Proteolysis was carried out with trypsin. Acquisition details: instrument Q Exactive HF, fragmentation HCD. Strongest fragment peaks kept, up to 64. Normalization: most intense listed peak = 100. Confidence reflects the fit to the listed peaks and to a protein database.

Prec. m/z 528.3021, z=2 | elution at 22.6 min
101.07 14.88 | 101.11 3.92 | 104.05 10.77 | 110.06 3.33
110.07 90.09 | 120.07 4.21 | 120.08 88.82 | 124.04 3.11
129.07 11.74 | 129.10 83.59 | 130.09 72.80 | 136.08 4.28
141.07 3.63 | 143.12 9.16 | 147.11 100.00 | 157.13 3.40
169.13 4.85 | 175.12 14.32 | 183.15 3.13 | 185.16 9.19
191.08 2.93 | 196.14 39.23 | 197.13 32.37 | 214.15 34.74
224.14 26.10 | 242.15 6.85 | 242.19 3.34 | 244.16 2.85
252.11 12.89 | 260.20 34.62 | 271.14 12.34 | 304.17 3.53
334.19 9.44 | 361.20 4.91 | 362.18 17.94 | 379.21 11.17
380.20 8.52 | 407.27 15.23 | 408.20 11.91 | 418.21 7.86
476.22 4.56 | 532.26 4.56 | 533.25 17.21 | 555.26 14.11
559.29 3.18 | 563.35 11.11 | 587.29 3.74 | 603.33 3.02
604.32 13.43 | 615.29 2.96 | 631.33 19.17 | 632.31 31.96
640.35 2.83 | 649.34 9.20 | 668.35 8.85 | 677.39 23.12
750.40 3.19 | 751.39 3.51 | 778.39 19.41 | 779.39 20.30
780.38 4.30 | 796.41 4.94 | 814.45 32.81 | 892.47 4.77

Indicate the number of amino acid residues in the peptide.
Residue count: 9.

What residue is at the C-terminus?
It is lysine (K).

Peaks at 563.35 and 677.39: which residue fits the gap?
Gap of 114.04 observed, consistent with residue mass 114.04 for asparagine (N).

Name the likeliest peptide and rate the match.
#1 QLHNGVFLK: near certain

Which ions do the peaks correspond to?
147.11 -> y1, 260.20 -> y2, 407.27 -> y3, 563.35 -> y5, 677.39 -> y6, 814.45 -> y7, 242.15 -> b2, 379.21 -> b3, 649.34 -> b6, 796.41 -> b7, 129.10 -> y1-H2O, 130.09 -> y1-NH3, 242.19 -> y2-H2O, 224.14 -> b2-H2O, 361.20 -> b3-H2O, 362.18 -> b3-NH3, 476.22 -> b4-NH3, 532.26 -> b5-H2O, 533.25 -> b5-NH3, 631.33 -> b6-H2O, 632.31 -> b6-NH3, 778.39 -> b7-H2O, 779.39 -> b7-NH3, 892.47 -> b8-NH3, 101.07 -> a1, 214.15 -> a2, 252.11 -> internal HN, 271.14 -> internal NGV, 304.17 -> internal GVF, 408.20 -> internal HNGV, 418.21 -> internal NGVF, 101.11 -> imm. K, 110.07 -> imm. H, 120.08 -> imm. F

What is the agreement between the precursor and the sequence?
The theoretical value, m/z 528.3035, yields a relative error of -2.6 ppm.

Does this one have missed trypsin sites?
No site was missed.